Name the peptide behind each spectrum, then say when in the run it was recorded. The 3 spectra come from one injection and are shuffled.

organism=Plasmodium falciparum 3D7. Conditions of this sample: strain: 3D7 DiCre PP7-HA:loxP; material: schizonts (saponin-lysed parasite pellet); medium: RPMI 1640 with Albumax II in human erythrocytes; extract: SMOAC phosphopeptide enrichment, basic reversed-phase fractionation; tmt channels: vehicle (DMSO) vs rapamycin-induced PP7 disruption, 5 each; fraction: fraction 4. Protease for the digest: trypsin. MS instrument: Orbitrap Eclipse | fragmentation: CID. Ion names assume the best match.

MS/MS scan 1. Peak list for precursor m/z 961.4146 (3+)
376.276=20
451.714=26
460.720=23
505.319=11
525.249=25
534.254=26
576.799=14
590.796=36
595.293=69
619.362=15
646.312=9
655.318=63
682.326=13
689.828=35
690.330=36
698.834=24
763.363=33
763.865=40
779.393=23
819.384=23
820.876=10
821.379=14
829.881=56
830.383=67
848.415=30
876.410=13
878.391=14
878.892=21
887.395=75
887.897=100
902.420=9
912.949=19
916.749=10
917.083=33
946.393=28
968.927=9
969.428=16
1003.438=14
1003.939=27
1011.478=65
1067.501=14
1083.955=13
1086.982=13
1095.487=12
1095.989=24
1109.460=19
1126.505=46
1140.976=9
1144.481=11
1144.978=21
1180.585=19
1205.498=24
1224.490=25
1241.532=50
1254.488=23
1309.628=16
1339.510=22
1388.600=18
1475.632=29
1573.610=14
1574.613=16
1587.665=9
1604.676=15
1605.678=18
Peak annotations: y_1 (376.276), b_6-H2O^2+ (451.714), b_6^2+ (460.720), y_2 (505.319), b_7-H2O^2+ (525.249), b_7^2+ (534.254), b_8^2+ (590.796), b_3 (595.293), y_3 (619.362), b_9-H2O^2+ (646.312), b_9^2+ (655.318), b_4 (682.326), b_10-H2O^2+ (689.828), b_10-H2O^2+ M+1 (690.330), b_10^2+ (698.834), b_11-H2O^2+ (763.363), b_11-H2O^2+ M+1 (763.865), y_4 (779.393), b_5 (819.384), b_12-H2O^2+ (820.876), b_12-H2O^2+ M+1 (821.379), b_12^2+ (829.881), b_12^2+ M+1 (830.383), y_5-H3PO4 (848.415), b_13-H2O^2+ (878.391), b_13-H2O^2+ M+1 (878.892), b_13^2+ (887.395), b_13^2+ M+1 (887.897), b_6-H2O (902.420), y_5 (946.393), b_14^2+ (968.927), b_14^2+ M+1 (969.428), b_15-H3PO4^2+ (1003.438), b_15-H3PO4^2+ M+1 (1003.939), y_6-H3PO4 (1011.478), b_7 (1067.501), y_16-H3PO4^2+ (1095.487), y_16-H3PO4^2+ M+1 (1095.989), y_6 (1109.460), y_7-H3PO4 (1126.505), y_16^2+ (1144.481), y_16^2+ M+1 (1144.978), b_8 (1180.585), y_7 (1224.490), y_8-H3PO4 (1241.532), b_9 (1309.628), y_8 (1339.510), y_9-H3PO4 (1388.600), y_10-H3PO4 (1475.632), y_10 (1573.610), y_10 M+1 (1574.613), y_11-H3PO4 (1604.676), y_11-H3PO4 M+1 (1605.678)
Candidate: (+229.16)-SYDSHTFIESFDDYS(+79.97)C(+57.02)NEK(+229.16)
P(correct): 99%
Eluted at 103.5 min

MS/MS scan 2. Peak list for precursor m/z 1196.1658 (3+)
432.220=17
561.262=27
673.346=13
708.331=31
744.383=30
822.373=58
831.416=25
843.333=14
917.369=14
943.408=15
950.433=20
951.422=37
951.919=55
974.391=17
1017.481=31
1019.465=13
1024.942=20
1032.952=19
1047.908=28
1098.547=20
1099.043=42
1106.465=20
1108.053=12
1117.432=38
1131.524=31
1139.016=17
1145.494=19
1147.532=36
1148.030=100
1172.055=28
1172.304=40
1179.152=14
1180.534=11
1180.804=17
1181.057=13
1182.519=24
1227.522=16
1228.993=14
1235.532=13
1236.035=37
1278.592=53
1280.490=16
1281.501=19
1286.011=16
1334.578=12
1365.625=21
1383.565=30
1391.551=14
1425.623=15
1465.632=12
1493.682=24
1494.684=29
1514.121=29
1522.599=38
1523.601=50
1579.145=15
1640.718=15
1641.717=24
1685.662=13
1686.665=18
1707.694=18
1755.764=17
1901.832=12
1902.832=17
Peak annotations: y_3 (432.220), y_4 (561.262), b_4 (673.346), y_5 (708.331), b_5 (744.383), y_6 (822.373), b_6 (831.416), y_13^2+ (843.333), y_8 (950.433), b_8 (1017.481), y_9 (1117.432), b_9 (1131.524), y_10-H3PO4 (1182.519), b_10 (1278.592), y_10 (1280.490), y_10 M+1 (1281.501), b_11 (1365.625), b_12 (1493.682), b_12 M+1 (1494.684), y_12 (1522.599), y_12 M+1 (1523.601), b_13 (1640.718), b_13 M+1 (1641.717), y_13 (1685.662), y_13 M+1 (1686.665), b_15 (1901.832), b_15 M+1 (1902.832)
Candidate: (+229.16)-SQNNASGENFSQM(+15.99)NFYNQYS(+79.97)GANFEQER
P(correct): 98%
Eluted at 90.5 min

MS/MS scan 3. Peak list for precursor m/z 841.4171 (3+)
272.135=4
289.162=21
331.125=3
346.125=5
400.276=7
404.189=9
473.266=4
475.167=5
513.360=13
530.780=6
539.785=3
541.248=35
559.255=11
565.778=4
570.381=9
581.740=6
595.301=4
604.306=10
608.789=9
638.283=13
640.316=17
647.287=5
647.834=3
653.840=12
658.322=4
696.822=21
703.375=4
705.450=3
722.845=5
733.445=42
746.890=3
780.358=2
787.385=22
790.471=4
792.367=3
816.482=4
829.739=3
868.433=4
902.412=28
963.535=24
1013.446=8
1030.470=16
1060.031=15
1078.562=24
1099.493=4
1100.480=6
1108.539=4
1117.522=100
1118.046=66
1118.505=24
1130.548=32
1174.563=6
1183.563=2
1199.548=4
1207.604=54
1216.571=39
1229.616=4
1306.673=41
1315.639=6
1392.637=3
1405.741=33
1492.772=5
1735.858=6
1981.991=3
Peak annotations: y_2-NH3 (272.135), y_2 (289.162), internal SQD (331.125), internal TED (346.125), b_2 (400.276), y_3 (404.189), internal TEDE (475.167), b_3 (513.360), y_4 (541.248), y_9^2+ (559.255), b_4 (570.381), y_10^2+ (608.789), y_5 (640.316), y_11^2+ (658.322), a_5 (705.450), y_12^2+ (722.845), b_5 (733.445), y_13^2+ (780.358), y_6 (787.385), b_6-H2O (816.482), y_7 (902.412), b_7 (963.535), y_8-NH3 (1013.446), y_8 (1030.470), b_17^2+ (1060.031), b_8 (1078.562), y_9-H2O (1099.493), y_9-NH3 (1100.480), b_18-H2O^2+ (1108.539), b_19^2+ (1174.563), y_10-NH3 (1199.548), b_9 (1207.604), y_10 (1216.571), b_10 (1306.673), y_11 (1315.639), b_11 (1405.741), b_12 (1492.772), b_14 (1735.858), b_16 (1981.991)
Candidate: (+229.16)-GILGYTEDEVVSQDFVHDNR
P(correct): 99%
Eluted at 109.5 min